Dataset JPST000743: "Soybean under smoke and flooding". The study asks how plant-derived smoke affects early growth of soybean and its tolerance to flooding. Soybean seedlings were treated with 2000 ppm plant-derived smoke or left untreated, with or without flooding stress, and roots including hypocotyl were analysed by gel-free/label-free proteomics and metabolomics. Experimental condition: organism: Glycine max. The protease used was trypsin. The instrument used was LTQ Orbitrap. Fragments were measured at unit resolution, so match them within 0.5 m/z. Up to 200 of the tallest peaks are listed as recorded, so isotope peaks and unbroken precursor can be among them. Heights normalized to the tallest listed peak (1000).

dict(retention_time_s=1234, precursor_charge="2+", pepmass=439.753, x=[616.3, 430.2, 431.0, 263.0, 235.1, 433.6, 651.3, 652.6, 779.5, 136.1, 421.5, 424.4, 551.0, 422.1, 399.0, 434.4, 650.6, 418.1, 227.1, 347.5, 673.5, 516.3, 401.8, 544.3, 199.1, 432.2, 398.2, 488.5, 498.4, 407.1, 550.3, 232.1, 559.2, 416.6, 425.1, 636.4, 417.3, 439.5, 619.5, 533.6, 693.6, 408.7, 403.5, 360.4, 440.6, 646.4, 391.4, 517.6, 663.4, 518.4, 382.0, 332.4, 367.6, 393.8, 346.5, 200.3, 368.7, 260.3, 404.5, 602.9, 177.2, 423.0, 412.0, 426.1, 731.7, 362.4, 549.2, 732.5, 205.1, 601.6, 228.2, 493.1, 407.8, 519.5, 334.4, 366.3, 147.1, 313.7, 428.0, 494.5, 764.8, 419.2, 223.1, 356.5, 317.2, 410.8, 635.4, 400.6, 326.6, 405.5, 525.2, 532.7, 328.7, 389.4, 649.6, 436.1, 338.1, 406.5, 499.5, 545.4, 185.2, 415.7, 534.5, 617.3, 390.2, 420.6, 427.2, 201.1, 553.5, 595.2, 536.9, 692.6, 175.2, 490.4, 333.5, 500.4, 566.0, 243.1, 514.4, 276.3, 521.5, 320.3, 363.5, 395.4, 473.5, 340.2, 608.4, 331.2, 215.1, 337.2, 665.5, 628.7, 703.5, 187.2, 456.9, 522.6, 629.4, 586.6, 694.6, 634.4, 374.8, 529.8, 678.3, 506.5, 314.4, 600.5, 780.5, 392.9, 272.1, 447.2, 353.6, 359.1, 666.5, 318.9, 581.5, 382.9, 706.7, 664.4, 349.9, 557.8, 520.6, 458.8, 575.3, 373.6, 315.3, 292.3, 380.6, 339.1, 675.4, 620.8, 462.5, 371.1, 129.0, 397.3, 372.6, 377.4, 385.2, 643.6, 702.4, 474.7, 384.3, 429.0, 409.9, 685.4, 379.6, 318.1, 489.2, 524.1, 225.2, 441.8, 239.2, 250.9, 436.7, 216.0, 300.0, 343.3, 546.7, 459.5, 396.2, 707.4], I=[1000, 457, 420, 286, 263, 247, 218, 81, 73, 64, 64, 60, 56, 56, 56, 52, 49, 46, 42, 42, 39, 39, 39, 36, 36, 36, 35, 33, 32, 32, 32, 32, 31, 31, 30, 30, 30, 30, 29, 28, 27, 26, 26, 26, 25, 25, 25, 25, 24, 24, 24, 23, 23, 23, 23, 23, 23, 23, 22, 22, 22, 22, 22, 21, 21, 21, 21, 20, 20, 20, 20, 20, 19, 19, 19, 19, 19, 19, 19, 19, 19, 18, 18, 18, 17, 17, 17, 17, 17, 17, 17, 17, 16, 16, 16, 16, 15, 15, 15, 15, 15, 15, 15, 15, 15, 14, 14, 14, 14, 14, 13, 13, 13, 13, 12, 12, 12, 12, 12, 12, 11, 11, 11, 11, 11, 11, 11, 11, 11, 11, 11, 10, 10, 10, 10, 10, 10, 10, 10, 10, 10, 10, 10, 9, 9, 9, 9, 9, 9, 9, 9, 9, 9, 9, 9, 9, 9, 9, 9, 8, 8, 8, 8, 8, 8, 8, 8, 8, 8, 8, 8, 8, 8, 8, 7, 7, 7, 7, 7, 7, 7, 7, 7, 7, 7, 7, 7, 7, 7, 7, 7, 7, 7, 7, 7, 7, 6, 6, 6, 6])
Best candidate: VYPASTLK (prob. 0.45); else VYVEQIK (prob. 0.25); else VYGAVLEK (prob. 0.10)
Labelled peaks for the first candidate: 136.1 [imm(Y)], 235.1 [a2], 263.0 [b2], 616.3 [y6], 617.3 [y6 M+1]